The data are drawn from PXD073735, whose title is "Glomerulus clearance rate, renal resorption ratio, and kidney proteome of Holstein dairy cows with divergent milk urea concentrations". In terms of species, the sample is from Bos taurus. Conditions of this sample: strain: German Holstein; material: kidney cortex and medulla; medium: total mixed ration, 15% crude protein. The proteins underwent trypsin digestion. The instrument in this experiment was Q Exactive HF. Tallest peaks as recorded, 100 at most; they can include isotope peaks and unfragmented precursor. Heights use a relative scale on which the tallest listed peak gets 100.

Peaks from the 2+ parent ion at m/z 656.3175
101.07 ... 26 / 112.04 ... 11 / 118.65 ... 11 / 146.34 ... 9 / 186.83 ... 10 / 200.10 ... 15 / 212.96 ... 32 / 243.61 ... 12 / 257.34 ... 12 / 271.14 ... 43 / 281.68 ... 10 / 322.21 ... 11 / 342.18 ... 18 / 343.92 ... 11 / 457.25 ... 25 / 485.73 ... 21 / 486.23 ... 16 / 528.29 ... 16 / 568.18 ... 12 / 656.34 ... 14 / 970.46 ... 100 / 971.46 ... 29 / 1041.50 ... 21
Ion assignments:
y10 970.46
b3 271.14
y10 iso1 971.46
Imm-Q 101.07
y5 457.25
y11 1041.50
y10(2+) 485.73
b4 342.18
y6 528.29
y10(2+) iso1 486.23
int. AQ 200.10
Proposed peptides:
1. AAQAPSEEAPGGAR	90%
Mods: none | Intensity explained: 68% | Bonds covered: 4 of 13 | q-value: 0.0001 | Protein's organism: Bos taurus | Neutral mass: 1310.620 Da